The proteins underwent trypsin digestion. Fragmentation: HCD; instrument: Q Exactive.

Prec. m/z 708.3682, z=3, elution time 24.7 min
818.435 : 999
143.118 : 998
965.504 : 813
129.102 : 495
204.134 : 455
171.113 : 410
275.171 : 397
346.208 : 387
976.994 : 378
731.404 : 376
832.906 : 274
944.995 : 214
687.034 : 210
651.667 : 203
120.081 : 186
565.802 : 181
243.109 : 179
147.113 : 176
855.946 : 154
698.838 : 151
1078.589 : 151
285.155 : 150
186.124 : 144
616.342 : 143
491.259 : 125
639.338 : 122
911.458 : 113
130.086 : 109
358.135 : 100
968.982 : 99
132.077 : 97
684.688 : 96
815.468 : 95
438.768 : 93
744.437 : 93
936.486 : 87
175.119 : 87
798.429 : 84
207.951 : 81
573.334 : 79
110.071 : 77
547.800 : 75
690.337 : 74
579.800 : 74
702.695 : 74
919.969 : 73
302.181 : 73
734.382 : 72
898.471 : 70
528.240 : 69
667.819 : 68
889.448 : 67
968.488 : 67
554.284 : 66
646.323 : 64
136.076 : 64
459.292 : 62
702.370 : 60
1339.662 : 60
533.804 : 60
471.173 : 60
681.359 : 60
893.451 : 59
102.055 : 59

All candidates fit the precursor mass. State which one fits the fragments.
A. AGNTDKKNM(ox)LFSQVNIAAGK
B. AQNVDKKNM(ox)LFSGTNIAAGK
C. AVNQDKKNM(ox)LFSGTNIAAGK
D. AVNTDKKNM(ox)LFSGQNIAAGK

AVNQDKKNM(ox)LFSGTNIAAGK, option C. How many b and y ions match? 9 for A, 19 for B, 23 for C and 12 for D.

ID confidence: 99%
Identified fragments:
mz,ion
147.113,y1
204.134,y2
275.171,y3
346.208,y4
459.292,y5
573.334,y6
731.404,y8
818.435,y9
965.504,y10
1078.589,y11
1339.662,y13
734.382,y14++
798.429,y15++
855.946,y16++
919.969,y17++
976.994,y18++
651.667,y18+++
684.688,y19+++
171.113,b2
285.155,b3
528.240,b5
898.471,b8
579.800,b10++
832.906,b15++
889.448,b16++
129.102,y1-H2O
130.086,y1-NH3
186.124,y2-H2O
911.458,y17-NH3++
944.995,y18-CH4SO++
968.488,y18-NH3++
143.118,a2
687.034,precursor-CH4SO+++
702.370,precursor-H2O+++
702.695,precursor-NH3+++
243.109,internal-NQ
358.135,internal-NQD
120.081,imm F
968.982,y18-NH3++ isotope